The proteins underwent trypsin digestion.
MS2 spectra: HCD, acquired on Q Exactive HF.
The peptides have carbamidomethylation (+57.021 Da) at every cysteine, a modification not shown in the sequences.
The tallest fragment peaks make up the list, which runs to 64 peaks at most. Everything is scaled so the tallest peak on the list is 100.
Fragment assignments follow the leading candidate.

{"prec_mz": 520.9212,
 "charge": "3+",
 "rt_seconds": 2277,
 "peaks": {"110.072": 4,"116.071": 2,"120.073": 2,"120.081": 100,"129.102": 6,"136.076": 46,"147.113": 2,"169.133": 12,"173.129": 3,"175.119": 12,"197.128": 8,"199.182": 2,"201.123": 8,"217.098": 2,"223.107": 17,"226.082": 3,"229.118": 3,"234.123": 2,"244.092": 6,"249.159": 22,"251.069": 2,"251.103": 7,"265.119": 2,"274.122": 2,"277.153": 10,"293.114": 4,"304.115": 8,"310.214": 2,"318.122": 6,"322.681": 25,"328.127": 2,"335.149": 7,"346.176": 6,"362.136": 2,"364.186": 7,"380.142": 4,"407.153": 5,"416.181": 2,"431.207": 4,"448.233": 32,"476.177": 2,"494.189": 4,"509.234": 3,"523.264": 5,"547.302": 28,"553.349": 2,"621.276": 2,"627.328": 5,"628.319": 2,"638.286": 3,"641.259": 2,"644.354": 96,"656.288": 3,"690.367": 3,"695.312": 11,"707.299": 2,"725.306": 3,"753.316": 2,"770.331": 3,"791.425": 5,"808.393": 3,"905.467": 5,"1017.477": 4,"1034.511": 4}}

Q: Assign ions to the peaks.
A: {"immonium F": 120.081, "immonium Y": 136.076, "PV-28 internal": 169.133, "LS-28 internal": 173.129, "y1": 175.119, "PV internal": 197.128, "LS internal": 201.123, "SY-28 internal": 223.107, "EN-18 internal": 226.082, "EN internal": 244.092, "a2": 249.159, "SY internal": 251.103, "YE-28 internal": 265.119, "LC internal": 274.122, "b2": 277.153, "YE internal": 293.114, "PVL internal": 310.214, "y2-17": 318.122, "y5^2+": 322.681, "y2": 335.149, "b3-18": 346.176, "SYE-18 internal": 362.136, "b3": 364.186, "SYE internal": 380.142, "YEN internal": 407.153, "y3-17": 431.207, "y3": 448.233, "SYEN internal": 494.189, "b4-18": 509.234, "y4": 547.302, "y5-17": 627.328, "b5-18": 638.286, "y5": 644.354, "b5": 656.288, "b6-17": 753.316, "b6": 770.331, "y6": 791.425, "y7": 905.467, "y8-17": 1017.477, "y8": 1034.511}

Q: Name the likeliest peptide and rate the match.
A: YLSYENFPVLCR
Confidence: near certain

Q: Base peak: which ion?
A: The m/z 120.081 peak is immonium F, meaning the immonium ion of phenylalanine.

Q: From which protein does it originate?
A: Uncharacterized protein (pdam_00002945, A0A3M6U960, Pocillopora damicornis), residues 84 to 95 (not unique: other genes encoding it, 1).

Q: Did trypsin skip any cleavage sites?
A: No missed cleavages.

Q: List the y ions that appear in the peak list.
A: y1, y2, y3, y4, y5, y6, y7 and y8.